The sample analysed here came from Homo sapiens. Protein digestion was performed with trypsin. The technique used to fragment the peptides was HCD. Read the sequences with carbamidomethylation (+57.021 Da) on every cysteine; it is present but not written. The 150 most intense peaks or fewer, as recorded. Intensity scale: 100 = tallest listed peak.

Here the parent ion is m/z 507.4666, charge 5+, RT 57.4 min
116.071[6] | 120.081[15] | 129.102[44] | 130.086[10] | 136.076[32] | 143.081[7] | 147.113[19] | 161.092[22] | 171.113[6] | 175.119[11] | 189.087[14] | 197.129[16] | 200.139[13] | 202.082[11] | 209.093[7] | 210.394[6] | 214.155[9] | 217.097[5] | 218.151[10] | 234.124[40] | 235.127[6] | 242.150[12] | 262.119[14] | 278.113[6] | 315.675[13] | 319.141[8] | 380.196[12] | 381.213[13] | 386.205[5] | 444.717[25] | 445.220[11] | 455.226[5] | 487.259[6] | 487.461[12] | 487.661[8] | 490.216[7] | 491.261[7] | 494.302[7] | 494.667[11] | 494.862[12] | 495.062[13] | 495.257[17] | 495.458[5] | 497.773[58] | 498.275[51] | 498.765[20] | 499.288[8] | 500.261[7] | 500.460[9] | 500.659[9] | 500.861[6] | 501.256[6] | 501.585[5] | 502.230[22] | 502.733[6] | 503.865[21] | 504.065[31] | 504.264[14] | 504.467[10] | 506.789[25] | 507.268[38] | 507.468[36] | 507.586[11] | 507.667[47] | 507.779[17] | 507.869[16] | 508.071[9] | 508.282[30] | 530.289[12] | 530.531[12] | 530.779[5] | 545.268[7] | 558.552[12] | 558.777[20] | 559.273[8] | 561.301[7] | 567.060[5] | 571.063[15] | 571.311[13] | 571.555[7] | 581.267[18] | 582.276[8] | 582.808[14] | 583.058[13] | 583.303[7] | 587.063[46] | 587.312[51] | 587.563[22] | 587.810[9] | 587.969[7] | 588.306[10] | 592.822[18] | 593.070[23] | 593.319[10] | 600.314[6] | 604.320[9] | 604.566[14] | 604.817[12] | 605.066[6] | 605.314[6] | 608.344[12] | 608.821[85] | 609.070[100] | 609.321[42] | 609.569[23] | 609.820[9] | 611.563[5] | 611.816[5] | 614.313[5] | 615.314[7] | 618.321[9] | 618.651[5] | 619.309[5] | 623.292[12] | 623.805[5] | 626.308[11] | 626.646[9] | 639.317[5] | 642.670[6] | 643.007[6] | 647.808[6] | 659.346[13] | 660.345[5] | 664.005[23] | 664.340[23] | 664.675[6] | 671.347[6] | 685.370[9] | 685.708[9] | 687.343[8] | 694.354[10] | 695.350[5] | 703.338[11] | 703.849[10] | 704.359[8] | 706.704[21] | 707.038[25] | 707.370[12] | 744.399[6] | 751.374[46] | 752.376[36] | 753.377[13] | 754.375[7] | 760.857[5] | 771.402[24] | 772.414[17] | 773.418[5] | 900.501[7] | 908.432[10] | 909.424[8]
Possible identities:
#1 TSNIKLDKIM(ox)KELDEEGNQRR, probability 0.99
PTMs: oxidation on M10
Elemental formula: C104H181N33O38S
Calculated monoisotopic mass: 2532.2966 Da
Intensity explained: 25%
Source protein: Rho-associated protein kinase 1 (ROCK1, Q13464)
Position in protein: 455-475
Organism: Homo sapiens
Observed mass: 2532.297 Da
Fragment assignments: 507.667 = precursor⁵⁺ M+1 | 507.468 = precursor⁵⁺ | 504.065 = precursor-NH3⁵⁺ | 707.038 = y17³⁺ M+1 | 444.717 = y7²⁺ | 664.005 = y16³⁺ | 664.340 = y16³⁺ M+1 | 161.092 = a2 | 502.230 = y8²⁺ | 503.865 = precursor-H2O⁵⁺ | 706.704 = y17³⁺ | 558.777 = y9²⁺ | 507.869 = precursor⁵⁺ M+2 | 189.087 = b2 | 504.264 = precursor-NH3⁵⁺ M+1 | 315.675 = y5²⁺ | 487.461 = y20⁵⁺ M+1 | 623.292 = y10²⁺ | 707.370 = y17³⁺ M+2 | 380.196 = y6²⁺ | 175.119 = y1 | 445.220 = y7²⁺ M+1 | 494.667 = precursor-CH4SO⁵⁺ | 626.308 = y15³⁺ | 588.306 = y14³⁺ M+1 | 504.467 = precursor-NH3⁵⁺ M+2 | 508.071 = precursor⁵⁺ M+3 | 626.646 = y15³⁺ M+1 | 487.661 = y20⁵⁺ M+2 | 687.343 = y11²⁺ | 587.969 = y14³⁺ | 545.268 = y13³⁺ | 744.399 = y18³⁺ | 502.733 = y8²⁺ M+1 | 664.675 = y16³⁺ M+2 | 487.259 = y20⁵⁺ | 760.857 = y12²⁺